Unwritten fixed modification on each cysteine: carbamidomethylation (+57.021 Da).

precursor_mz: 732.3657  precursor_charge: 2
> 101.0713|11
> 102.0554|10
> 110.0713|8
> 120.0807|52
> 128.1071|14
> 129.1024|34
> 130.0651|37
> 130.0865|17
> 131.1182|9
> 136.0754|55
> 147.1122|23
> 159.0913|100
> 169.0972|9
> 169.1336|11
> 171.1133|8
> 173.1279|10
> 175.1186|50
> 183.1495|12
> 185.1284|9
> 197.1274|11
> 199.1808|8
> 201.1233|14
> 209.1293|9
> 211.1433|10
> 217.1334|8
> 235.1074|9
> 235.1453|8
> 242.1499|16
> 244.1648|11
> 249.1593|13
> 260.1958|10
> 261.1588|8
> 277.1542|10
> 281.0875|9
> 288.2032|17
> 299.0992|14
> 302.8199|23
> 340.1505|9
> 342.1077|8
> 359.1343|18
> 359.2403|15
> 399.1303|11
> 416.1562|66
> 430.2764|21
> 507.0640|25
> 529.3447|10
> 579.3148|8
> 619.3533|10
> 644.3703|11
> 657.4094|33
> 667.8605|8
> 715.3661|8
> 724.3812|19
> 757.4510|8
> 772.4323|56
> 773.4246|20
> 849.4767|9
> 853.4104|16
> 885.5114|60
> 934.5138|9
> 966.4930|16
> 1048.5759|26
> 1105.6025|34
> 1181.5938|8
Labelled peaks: 175.1186 [y1+ +R]; 288.2032 [y2+ +L]; 359.2403 [y3+ +A]; 430.2764 [y4+ +A]; 529.3447 [y5+ +V]; 657.4094 [y6+ +Q]; 772.4323 [y7+ +D]; 885.5114 [y8+ +L]; 1048.5759 [y9+ +Y]; 1105.6025 [y10+ +G]; 359.1343 [b3+ +GN(+0.98)W]; 416.1562 [b4+ +G]; 342.1077 [b3-NH3+]; 399.1303 [b4-NH3+]; 171.1133 [int VA]; 185.1284 [int AL]; 242.1499 [int VAA]; 249.1593 [int YL-CO]; 277.1542 [int YL]; 101.0713 [immonium Q]; 136.0754 [immonium Y]; 159.0913 [immonium W]
Peptide call: GN(+0.98)WGYLDQVAALR, probability 95%
Modified residues: deamidation on N2
Elemental formula: C66H98N18O20
Error: -2.5 ppm
Matched intensity: 53%
Backbone bonds with an ion: 10 of 12
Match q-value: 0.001
Observed mass: 1462.717 Da

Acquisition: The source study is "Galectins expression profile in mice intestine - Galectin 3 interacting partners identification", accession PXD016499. The biological source of the sample is Mus musculus. Experimental condition: strain: C57BL/6; material: jejunum enterocytes. Protease used: trypsin. For these spectra the fragmentation method was HCD.